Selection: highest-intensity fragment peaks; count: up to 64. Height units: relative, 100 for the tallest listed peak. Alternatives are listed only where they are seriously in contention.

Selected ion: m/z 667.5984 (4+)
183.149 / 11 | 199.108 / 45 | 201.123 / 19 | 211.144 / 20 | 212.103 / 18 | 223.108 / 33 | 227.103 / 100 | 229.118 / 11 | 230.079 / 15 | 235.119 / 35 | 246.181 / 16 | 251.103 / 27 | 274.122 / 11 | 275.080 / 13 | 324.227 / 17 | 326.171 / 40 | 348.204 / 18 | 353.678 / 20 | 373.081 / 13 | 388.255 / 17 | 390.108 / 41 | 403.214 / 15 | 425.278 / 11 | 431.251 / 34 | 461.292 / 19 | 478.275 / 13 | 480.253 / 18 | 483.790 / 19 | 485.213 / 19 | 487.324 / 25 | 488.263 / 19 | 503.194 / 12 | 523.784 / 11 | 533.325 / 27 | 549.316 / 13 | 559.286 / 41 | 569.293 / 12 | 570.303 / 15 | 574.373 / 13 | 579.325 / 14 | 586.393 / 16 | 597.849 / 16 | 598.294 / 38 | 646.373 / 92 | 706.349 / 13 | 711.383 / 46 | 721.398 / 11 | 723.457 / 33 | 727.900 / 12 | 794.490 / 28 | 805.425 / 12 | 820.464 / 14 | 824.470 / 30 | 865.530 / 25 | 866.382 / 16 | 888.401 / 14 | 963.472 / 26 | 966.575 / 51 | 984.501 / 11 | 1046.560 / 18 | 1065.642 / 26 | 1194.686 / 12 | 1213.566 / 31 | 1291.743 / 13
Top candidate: YSPHLLLC[Carbamidomethyl]NDYPEVTAAHVVAAVK (0.99)
Formula: C121H187N31O35S | Calculated mass: 2666.3527 Da | Mass error: +4.4 ppm | Matched intensity: 73% | Bonds covered: 18 of 23 | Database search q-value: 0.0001 | Source protein: adenosine deaminase (adah-1, H2KYI5) | Taxon: Caenorhabditis elegans | Observed mass: 2666.364 Da
Fragment assignments:
183.149 / 11 = unknown | 199.108 / 45 = int. PE-CO | 201.123 / 19 = int. VT | 211.144 / 20 = unknown | 212.103 / 18 = unknown | 223.108 / 33 = a2 | 227.103 / 100 = int. PE | 229.118 / 11 = int. EV | 230.079 / 15 = int. ND | 235.119 / 35 = int. PH | 246.181 / 16 = y2 | 251.103 / 27 = b2 | 274.122 / 11 = int. LC[Carbamidomethyl] | 275.080 / 13 = int. C[Carbamidomethyl]N | 324.227 / 17 = unknown | 326.171 / 40 = int. PEV | 348.204 / 18 = int. PHL | 353.678 / 20 = unknown | 373.081 / 13 = unknown | 388.255 / 17 = y4 | 390.108 / 41 = int. C[Carbamidomethyl]ND | 403.214 / 15 = unknown | 425.278 / 11 = unknown | 431.251 / 34 = y13(3+) | 461.292 / 19 = unknown | 478.275 / 13 = unknown | 480.253 / 18 = unknown | 483.790 / 19 = y10(2+) | 485.213 / 19 = b4 | 487.324 / 25 = y5 | 488.263 / 19 = unknown | 503.194 / 12 = int. LC[Carbamidomethyl]ND | 523.784 / 11 = unknown | 533.325 / 27 = y11(2+) | 549.316 / 13 = unknown | 559.286 / 41 = unknown | 569.293 / 12 = int. PEVTAA | 570.303 / 15 = a5 | 574.373 / 13 = int. PHLLL | 579.325 / 14 = unknown | 586.393 / 16 = y6 | 597.849 / 16 = y12(2+) | 598.294 / 38 = b5 | 646.373 / 92 = y13(2+) | 706.349 / 13 = unknown | 711.383 / 46 = b6 | 721.398 / 11 = unknown | 723.457 / 33 = y7 | 727.900 / 12 = y14(2+) | 794.490 / 28 = y8 | 805.425 / 12 = unknown | 820.464 / 14 = unknown | 824.470 / 30 = b7 | 865.530 / 25 = y9 | 866.382 / 16 = unknown | 888.401 / 14 = unknown | 963.472 / 26 = unknown | 966.575 / 51 = y10 | 984.501 / 11 = b8 | 1046.560 / 18 = unknown | 1065.642 / 26 = y11 | 1194.686 / 12 = y12 | 1213.566 / 31 = b10 | 1291.743 / 13 = y13

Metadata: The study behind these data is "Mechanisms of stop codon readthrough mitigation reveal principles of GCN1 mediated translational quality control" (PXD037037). Species in the dataset: Caenorhabditis elegans and Homo sapiens. Proteins were cut into peptides with trypsin. The fragmentation method was HCD, and the measurements were made on Q Exactive HF.